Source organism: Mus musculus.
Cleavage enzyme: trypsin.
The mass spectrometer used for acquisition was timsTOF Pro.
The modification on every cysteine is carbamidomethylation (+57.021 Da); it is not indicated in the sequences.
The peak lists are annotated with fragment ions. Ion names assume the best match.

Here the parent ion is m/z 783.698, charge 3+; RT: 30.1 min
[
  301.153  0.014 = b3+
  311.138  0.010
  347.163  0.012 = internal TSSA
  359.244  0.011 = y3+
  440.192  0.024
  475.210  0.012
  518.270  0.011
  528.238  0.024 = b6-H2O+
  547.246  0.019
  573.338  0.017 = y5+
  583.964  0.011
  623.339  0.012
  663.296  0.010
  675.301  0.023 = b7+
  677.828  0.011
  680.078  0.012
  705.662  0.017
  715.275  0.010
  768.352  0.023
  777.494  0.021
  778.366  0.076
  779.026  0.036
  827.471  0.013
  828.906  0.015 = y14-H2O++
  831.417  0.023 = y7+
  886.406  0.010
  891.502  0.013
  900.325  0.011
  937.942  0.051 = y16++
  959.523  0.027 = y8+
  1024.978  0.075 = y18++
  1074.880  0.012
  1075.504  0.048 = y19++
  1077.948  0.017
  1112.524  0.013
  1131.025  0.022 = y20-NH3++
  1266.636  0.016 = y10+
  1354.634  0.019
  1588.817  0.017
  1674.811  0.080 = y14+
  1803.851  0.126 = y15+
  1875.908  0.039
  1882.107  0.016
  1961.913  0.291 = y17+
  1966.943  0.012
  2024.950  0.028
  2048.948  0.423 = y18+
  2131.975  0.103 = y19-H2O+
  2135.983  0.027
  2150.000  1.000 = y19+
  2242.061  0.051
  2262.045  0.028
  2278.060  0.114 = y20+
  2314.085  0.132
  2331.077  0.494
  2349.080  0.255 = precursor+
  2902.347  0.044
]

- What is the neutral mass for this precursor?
  The m/z less the proton mass (1.00728), all multiplied by 3, is 2348.072 Da.

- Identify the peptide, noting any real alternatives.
  * AQTSSAESSFSFCKEEVDALR, 0.99

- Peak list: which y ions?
  y3, y5, y7, y8, y10, y14, y15, y16, y17, y18, y19 and y20.

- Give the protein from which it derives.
  Mitotic spindle assembly checkpoint protein MAD1 (Mad1l1, Q9WTX8), residues 482 to 502.

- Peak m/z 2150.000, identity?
  You are looking at y19+ at m/z 2150.000, which corresponds to the last 19 residues (TSSAESSFSFCKEEVDALR), charge 1+.

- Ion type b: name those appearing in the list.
  b3 and b7.